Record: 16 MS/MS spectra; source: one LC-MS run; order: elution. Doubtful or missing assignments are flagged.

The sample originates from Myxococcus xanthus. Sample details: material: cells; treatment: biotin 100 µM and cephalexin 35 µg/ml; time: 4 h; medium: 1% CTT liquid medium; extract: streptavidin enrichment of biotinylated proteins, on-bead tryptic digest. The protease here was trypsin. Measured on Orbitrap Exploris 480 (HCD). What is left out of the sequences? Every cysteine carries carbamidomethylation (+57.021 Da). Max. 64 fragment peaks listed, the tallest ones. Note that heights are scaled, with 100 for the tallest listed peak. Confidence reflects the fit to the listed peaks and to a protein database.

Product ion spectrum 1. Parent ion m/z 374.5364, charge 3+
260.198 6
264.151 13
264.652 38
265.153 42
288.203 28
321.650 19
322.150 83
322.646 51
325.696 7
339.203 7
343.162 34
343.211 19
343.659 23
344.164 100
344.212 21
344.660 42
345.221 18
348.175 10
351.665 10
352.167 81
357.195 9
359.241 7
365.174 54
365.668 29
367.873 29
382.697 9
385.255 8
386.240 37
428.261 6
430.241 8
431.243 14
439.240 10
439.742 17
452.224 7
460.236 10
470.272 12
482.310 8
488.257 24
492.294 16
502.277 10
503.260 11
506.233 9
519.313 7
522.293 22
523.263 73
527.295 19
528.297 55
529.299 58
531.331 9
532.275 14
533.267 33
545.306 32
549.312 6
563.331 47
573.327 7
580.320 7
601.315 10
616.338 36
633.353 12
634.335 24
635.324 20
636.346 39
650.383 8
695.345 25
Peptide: ALEIDGHPAAK
Conf.: probable
Other candidates: nothing close
Chemical formula: C49H80N14O16
Mass error: -0.3 ppm
Residues whose order the peaks leave open: A1-I4, G6-H7, P8-K11
Peaks accounted for:
y7^2+ 348.175
y4 386.240
y9-H2O^2+ 460.236
y6 580.320
y7 695.345

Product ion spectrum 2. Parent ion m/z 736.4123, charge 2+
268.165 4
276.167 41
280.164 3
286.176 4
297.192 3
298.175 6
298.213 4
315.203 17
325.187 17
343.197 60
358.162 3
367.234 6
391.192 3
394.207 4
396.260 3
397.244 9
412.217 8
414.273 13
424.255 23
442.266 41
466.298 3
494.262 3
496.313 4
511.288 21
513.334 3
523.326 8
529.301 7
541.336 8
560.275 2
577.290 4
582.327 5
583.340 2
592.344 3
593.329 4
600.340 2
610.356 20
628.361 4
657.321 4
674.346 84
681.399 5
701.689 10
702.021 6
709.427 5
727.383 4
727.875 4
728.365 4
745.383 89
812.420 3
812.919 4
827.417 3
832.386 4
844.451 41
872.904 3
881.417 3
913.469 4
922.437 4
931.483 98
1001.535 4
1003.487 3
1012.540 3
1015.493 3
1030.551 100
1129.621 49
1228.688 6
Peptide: GSVVVVSVAPSVDTR
Conf.: secure
Other candidates: nothing close
Chemical formula: C63H110N18O22
Mass error: +4.0 ppm
Residues whose order the peaks leave open: G1-V3, S11-V12, T14-R15
Peaks accounted for:
internal-VAP 268.165
y2 276.167
internal-SVV 286.176
internal-VVV 298.213
a4 315.203
b4-H2O 325.187
b4 343.197
y3 391.192
a5 414.273
b5-H2O 424.255
b5 442.266
b6-H2O 523.326
b6 541.336
y5 577.290
b7-H2O 610.356
b7 628.361
y6-NH3 657.321
y6 674.346
b8-H2O 709.427
y7 745.383
y8-NH3 827.417
y8 844.451
y9-H2O 913.469
y9 931.483
y10-H2O 1012.540
y10 1030.551
y11 1129.621
y12 1228.688

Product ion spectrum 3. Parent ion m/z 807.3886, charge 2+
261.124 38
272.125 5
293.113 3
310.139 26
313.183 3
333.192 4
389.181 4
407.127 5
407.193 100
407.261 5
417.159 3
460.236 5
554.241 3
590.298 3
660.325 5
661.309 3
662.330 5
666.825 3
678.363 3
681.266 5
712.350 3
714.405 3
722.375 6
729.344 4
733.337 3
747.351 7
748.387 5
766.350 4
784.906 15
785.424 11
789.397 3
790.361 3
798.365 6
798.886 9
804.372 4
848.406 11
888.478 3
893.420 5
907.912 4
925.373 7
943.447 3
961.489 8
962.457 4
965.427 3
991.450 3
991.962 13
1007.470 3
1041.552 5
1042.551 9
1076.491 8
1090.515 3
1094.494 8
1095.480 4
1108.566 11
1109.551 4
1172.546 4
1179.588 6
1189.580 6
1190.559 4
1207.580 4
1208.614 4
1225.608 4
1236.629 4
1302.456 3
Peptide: VGDYAFLTSHAYNR
Conf.: probable
Other candidates: nothing close
Chemical formula: C73H104N20O22
Mass error: -0.5 ppm
Residues whose order the peaks leave open: V1-G2, H10-R14
Peaks accounted for:
b3 272.125
y10^2+ 590.298
y5 660.325
y12^2+ 729.344
y6 747.351
precursor-NH3^2+ 798.886
y7 848.406
y8 961.489
y9 1108.566
y10 1179.588

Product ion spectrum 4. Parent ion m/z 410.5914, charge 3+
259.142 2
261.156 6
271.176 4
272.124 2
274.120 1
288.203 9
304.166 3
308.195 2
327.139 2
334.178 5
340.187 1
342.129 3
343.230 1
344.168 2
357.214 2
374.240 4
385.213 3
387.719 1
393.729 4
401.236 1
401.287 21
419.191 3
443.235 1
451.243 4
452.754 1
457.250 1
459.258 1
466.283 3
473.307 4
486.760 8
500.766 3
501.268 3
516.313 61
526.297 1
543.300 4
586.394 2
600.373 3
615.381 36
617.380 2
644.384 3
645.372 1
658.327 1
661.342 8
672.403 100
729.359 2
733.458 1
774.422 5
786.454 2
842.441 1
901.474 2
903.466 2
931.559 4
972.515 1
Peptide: IGKPTFLVINK
Conf.: probable
Other candidates: nothing close
Chemical formula: C59H100N14O14
Mass error: -1.6 ppm
Residues whose order the peaks leave open: I1-K3, P4-T5, N10-K11
Peaks accounted for:
y2 261.156
y3-NH3 357.214
y3 374.240
y8^2+ 466.283
y4 473.307
y5 586.394
b6 644.384
y6 733.458
y8 931.559
Further peaks fit a co-eluting peptide: FGVDIIR (2+), giving y2 288.203, b3 304.166, y3 401.287, b4 419.191, y4 516.313, y5 615.381, y6 672.403

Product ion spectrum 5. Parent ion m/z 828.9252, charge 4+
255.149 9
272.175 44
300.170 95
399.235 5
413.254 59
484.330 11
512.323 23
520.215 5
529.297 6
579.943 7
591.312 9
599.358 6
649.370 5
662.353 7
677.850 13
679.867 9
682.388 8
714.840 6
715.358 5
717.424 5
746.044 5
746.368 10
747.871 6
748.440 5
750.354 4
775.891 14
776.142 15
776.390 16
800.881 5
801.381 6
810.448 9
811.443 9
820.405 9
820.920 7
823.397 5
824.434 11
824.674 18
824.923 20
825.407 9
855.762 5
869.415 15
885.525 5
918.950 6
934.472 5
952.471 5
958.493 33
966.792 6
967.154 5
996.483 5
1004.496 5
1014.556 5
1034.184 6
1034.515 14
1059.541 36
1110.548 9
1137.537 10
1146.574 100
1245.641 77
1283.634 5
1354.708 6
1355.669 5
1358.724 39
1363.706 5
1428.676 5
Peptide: VILGEHVTLDAGTGLVHTAPGHGQEDYEVGLK
Conf.: probable
Other candidates: nothing close
Chemical formula: C146H230N40O48
Mass error: -2.1 ppm
Residues whose order the peaks leave open: V1-I2, G4-E5, T8-D10, A11-G14, P20-H22, G23-Q24, D26-K32
Peaks accounted for:
y16^3+ 579.943
b6 649.370
y13^2+ 714.840
y22^3+ 746.044
b7 748.440
y14^2+ 750.354
y30^4+ 775.891
y30^4+ isotope 776.142
y30^4+ 2nd isotope 776.390
y15^2+ 800.881
y15^2+ isotope 801.381
precursor-H2O^4+ 824.434
precursor-NH3^4+ 824.674
precursor-NH3^4+ isotope 824.923
y25^3+ 855.762
y16^2+ 869.415
y17^2+ 918.950
y27^3+ 934.472
y8 952.471
y29^3+ 996.483
y30^3+ 1034.184
y30^3+ isotope 1034.515
y10 1137.537
b25^2+ 1245.641
b14 1363.706
y13 1428.676
Further peaks fit a co-eluting peptide: WLIVSTQPAASESLR (2+), giving b2 300.170, b3 413.254, b4 512.323, y5 591.312, b5 599.358, y9 958.493, y10 1059.541, y11 1146.574, y13 1358.724

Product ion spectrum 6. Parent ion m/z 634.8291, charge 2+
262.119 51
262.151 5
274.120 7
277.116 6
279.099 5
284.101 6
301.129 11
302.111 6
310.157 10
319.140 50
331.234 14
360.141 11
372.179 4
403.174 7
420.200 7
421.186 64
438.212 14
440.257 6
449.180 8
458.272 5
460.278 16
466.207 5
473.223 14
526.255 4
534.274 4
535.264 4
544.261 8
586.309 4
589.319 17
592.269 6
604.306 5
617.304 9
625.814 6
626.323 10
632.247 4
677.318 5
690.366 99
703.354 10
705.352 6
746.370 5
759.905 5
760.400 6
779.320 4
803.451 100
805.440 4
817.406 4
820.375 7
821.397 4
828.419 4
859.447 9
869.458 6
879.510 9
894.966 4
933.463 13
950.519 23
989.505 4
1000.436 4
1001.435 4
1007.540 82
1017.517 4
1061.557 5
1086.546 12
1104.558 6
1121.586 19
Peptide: FNGFITEELAK
Conf.: secure
Other candidates: nothing close
Chemical formula: C59H89N13O18
Mass error: -0.9 ppm
Residues whose order the peaks leave open: L9-K11
Peaks accounted for:
b2 262.119
b3-H2O 301.129
b3-NH3 302.111
b3 319.140
y3 331.234
internal-TEE 360.141
internal-EEL 372.179
a4 438.212
b4-NH3 449.180
y4 460.278
b4 466.207
internal-ITEE 473.223
y5 589.319
y6 690.366
y7 803.451
y8 950.519
y9 1007.540
y10 1121.586

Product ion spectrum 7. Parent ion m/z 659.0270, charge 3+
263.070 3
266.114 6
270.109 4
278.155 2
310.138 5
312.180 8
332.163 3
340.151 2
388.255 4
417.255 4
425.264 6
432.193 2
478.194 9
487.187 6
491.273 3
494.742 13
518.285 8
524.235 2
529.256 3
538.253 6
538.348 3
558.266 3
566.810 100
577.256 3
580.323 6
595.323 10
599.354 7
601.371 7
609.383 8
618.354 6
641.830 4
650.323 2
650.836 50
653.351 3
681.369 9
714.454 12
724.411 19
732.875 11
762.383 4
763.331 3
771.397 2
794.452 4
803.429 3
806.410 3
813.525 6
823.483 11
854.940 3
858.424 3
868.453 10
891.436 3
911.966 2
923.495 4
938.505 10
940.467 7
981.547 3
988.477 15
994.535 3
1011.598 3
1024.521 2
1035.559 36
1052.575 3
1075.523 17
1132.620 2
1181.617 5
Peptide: RLSLEPGDLAELTYGGRK
Conf.: probable
Other candidates: nothing close
Chemical formula: C86H143N25O28
Mass error: +2.9 ppm
Residues whose order the peaks leave open: R1-E5, P6-D8, G15-K18
Peaks accounted for:
internal-PGD 270.109
y4 417.255
b9^2+ 491.273
y5 580.323
b5 599.354
precursor-NH3^3+ 653.351
y6 681.369
b14-NH3^2+ 771.397
y7 794.452
b8 868.453
y8 923.495
b9 981.547
y9 994.535
b10 1052.575
b11 1181.617
Further peaks fit a co-eluting peptide: EIDM[Oxidation]VLNVGALK (2+), giving y4 388.255, y6 601.371, y7 714.454, y8 813.525

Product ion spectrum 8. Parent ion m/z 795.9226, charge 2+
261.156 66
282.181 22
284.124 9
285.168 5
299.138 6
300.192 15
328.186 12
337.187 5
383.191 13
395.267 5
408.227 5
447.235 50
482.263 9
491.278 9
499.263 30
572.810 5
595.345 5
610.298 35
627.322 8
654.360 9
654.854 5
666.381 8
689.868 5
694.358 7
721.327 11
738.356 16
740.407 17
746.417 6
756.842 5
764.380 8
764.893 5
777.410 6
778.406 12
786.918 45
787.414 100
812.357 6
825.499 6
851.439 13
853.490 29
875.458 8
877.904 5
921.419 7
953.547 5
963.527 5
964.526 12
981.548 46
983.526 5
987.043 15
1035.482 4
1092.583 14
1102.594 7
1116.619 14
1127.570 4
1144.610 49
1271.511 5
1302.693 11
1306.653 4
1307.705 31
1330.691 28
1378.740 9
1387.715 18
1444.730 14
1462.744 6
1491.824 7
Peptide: QRVDQLLQYWGGK
Conf.: secure
Other candidates: nothing close
Chemical formula: C72H111N21O20
Mass error: -0.5 ppm
Residues whose order the peaks leave open: Q1-R2, V3-D4
Peaks accounted for:
y3 261.156
b2 285.168
y4 447.235
b8^2+ 491.278
b4 499.263
b9^2+ 572.810
y5 610.298
b5 627.322
b11^2+ 694.358
y6-NH3 721.327
y6 738.356
b6 740.407
precursor-H2O^2+ 786.918
precursor-NH3^2+ 787.414
a7 825.499
y7 851.439
b7 853.490
a8 953.547
y8 964.526
b8 981.548
y9 1092.583
a9 1116.619
b9 1144.610
a10 1302.693
b10 1330.691
b11 1387.715
b12 1444.730
Further peaks fit a co-eluting peptide: LVSIPADVVLAPQVEAPRQPTGK (3+), giving b3 300.192, y9 983.526, y12 1307.705, y13 1378.740, y14 1491.824

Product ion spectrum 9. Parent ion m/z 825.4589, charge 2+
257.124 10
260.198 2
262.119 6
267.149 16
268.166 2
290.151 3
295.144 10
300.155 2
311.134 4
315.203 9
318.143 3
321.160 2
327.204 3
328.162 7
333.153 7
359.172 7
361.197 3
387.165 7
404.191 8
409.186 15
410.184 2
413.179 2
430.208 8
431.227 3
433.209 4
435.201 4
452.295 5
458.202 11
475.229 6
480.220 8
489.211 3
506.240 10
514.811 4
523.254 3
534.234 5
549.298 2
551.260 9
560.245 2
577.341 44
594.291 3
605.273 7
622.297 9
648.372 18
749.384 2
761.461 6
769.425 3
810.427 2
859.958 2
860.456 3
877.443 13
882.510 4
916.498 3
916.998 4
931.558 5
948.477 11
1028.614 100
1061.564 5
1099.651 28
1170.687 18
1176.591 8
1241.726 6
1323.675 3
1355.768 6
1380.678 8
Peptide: FFNAAAPGLIAPGYLK
Conf.: secure
Other candidates: nothing close
Chemical formula: C81H120N18O19
Mass error: +3.4 ppm
Residues whose order the peaks leave open: G8-L9, P12-Y14, L15-K16
Peaks accounted for:
internal-NAA 257.124
y2 260.198
internal-FN 262.119
a2 267.149
internal-PGL 268.166
b2 295.144
internal-PGY 318.143
internal-NAAA 328.162
internal-FNA 333.153
internal-FNAA 404.191
b3 409.186
internal-PGYL 431.227
b4 480.220
y10^2+ 514.811
b5-NH3 534.234
b5 551.260
y5 577.341
b6-NH3 605.273
b6 622.297
y6 648.372
y7 761.461
y9 931.558
y10 1028.614
y11 1099.651
y12 1170.687
y13 1241.726
y14 1355.768
Further peaks fit a co-eluting peptide: GVIGFDLAGAEASFPAK (2+), giving y3 315.203, b4 327.204, y7 749.384, y9 877.443, y10 948.477, y11 1061.564, y12 1176.591, y14 1380.678

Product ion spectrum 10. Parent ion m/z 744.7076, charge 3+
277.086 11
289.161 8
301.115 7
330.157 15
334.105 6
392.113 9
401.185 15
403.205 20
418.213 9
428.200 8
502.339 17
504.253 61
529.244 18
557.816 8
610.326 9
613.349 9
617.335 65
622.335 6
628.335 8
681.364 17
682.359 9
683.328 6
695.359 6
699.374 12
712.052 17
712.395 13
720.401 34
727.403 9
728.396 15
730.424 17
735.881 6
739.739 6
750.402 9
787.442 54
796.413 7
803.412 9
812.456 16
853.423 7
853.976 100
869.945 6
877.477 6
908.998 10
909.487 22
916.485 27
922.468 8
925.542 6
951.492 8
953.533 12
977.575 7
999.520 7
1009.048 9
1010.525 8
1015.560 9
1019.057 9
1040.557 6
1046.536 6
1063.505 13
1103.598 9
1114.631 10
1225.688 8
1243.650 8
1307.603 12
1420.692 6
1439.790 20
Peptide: TLDQGLALLDEM[Oxidation]EGLLTNNR
Conf.: secure
Other candidates: nothing close
Chemical formula: C93H158N26O35S
Mass error: -4.2 ppm
Residues whose order the peaks leave open: T1-L6, N19-R20
Peaks accounted for:
y2 289.161
internal-DQG 301.115
internal-M[Oxidation]EG 334.105
internal-DEM[Oxidation] 392.113
y3 403.205
y4 504.253
b6-H2O 610.326
y5 617.335
b6 628.335
b7-H2O 681.364
b7 699.374
y6 730.424
y7 787.442
b8 812.456
y8 916.485
b9 925.542
y9-CH4SO 999.520
b10 1040.557
y9 1063.505
y11 1307.603
y12 1420.692

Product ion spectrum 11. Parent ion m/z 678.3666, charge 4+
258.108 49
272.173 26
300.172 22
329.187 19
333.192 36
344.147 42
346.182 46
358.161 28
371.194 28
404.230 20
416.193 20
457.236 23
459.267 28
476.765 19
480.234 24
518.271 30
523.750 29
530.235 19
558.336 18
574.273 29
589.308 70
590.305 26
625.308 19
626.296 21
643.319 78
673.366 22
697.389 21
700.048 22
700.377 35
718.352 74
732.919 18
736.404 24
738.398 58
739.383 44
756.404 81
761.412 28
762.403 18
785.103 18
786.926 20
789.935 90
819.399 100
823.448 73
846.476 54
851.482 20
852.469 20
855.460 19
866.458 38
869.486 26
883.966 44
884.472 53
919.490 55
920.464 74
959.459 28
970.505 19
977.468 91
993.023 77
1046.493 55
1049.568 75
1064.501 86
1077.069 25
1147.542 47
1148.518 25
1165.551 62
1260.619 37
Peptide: LEDAAILFAGHTPRPFTTVDVLGGGR
Conf.: probable
Other candidates: nothing close
Chemical formula: C122H192N34O36
Mass error: +5.0 ppm
Residues whose order the peaks leave open: A5-I6, F8-A9, P13-T17, T18-V19, G23-R26
Peaks accounted for:
internal-DAA 258.108
y4 346.182
b3 358.161
internal-DAAI 371.194
y5 459.267
y6 558.336
y7 673.366
y20^3+ 700.048
internal-PRPFTT 700.377
y14^2+ 736.404
b14-NH3^2+ 738.398
y22^3+ 761.412
y23^3+ 785.103
y15^2+ 786.926
y24^3+ 823.448
y16^2+ 855.460
y25^3+ 866.458
y17^2+ 883.966
y17^2+ isotope 884.472
b17^2+ 919.490
y19^2+ 993.023
y20^2+ 1049.568
b20^2+ 1077.069
Further peaks fit a co-eluting peptide: INTQWLLTSGTTEANAWK (3+), giving y2 333.192, y3 404.230, y4 518.271, y5 589.308, b5 643.319, y6 718.352, b6 756.404, y7 819.399, b7 869.486, y9 977.468, y10 1064.501, y11 1165.551

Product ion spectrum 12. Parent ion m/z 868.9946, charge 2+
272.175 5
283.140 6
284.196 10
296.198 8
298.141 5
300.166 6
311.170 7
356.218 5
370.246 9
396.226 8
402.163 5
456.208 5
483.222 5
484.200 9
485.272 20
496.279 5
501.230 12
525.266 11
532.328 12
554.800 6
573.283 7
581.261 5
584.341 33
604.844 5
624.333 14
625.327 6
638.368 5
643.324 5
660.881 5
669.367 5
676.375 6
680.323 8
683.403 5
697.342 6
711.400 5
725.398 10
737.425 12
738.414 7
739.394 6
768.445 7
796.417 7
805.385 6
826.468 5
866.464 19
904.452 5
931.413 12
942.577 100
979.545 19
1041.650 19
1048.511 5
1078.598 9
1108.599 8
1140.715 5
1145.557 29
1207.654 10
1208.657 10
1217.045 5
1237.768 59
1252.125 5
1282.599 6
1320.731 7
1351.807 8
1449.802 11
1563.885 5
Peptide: VDKAGLPQGIEVLELVG
Conf.: probable
Other candidates: nothing close
Chemical formula: C78H133N19O25
Mass error: +1.5 ppm
Residues whose order the peaks leave open: V1-L6, P7-G9, L15-G17
Peaks accounted for:
b4-H2O 396.226
b11^2+ 554.800
b6 584.341
b13^2+ 660.881
b14^2+ 725.398
b9 866.464
b10 979.545
b11 1108.599
b12 1207.654
b12 isotope 1208.657
b13 1320.731
b14 1449.802
Further peaks fit a co-eluting peptide: VSEANPVVPTLVPLFR (2+), giving b5 501.230, b8 796.417, y8 942.577, y10 1140.715, y11 1237.768, y12 1351.807

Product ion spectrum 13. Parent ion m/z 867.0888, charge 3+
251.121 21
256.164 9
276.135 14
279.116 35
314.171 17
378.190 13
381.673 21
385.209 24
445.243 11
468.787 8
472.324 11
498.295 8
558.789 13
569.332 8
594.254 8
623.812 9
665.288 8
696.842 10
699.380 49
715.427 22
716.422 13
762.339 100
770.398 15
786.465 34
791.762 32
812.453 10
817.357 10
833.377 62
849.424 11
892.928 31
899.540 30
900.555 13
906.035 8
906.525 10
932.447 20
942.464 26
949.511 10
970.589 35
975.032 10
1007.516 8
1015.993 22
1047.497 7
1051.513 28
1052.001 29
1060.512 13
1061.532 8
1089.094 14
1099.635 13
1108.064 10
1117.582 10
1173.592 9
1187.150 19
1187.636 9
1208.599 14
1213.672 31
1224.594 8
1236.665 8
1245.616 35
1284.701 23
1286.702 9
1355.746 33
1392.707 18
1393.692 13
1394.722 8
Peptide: APYLPLDFQAEFFQVAPAGMCAR
Conf.: probable
Other candidates: nothing close
Chemical formula: C120H175N29O32S2
Mass error: +1.8 ppm
Residues whose order the peaks leave open: A1-L4, P5-E11, G19-R23
Peaks accounted for:
y7^2+ 381.673
b4 445.243
y5 594.254
y6 665.288
y7 762.339
y8 833.377
y9 932.447
y10 1060.512
b11 1245.616
Further peaks fit a co-eluting peptide: FMVAANEAIAGWLLAR (2+), giving b2 279.116, y4 472.324, y6 715.427, y7 786.465, y9 970.589, y11 1213.672, y12 1284.701, y13 1355.746

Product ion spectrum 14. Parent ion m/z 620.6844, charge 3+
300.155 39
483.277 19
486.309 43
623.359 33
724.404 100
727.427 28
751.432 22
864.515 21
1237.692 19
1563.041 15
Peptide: GLELPIMELLQHPTIR
Conf.: probable
Other candidates: nothing close
Chemical formula: C84H142N22O23S
Mass error: -1.4 ppm
Residues whose order the peaks leave open: G1-E3, P5-L9, P13-R16
Peaks accounted for:
b3 300.155
y4 486.309
y5 623.359
y12^2+ 724.404
y6 751.432
y7 864.515
b11 1237.692

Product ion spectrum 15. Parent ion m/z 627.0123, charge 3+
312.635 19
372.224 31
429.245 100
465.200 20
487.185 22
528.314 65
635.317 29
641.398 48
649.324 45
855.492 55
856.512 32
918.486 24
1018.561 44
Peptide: VSYDLGILYDVLVGPQK
Conf.: probable
Other candidates: nothing close
Chemical formula: C88H139N19O26
Mass error: +0.6 ppm
Residues whose order the peaks leave open: V1-D4, L5-L8, D10-V11, P15-K17
Peaks accounted for:
y3 372.224
y4 429.245
b4 465.200
y5 528.314
y6 641.398
y8 855.492
y9 1018.561

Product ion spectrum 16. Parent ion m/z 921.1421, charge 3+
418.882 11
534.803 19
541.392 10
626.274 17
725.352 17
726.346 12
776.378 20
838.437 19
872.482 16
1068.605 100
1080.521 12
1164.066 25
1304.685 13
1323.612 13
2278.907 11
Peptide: DGDPLQVIDPASDWALPVTDLTGLPR
Conf.: uncertain
Other candidates: nothing close
Peaks accounted for:
y10^2+ 534.803
b6 626.274
b7 725.352
b8 838.437
y8 872.482
y10 1068.605
b13 1323.612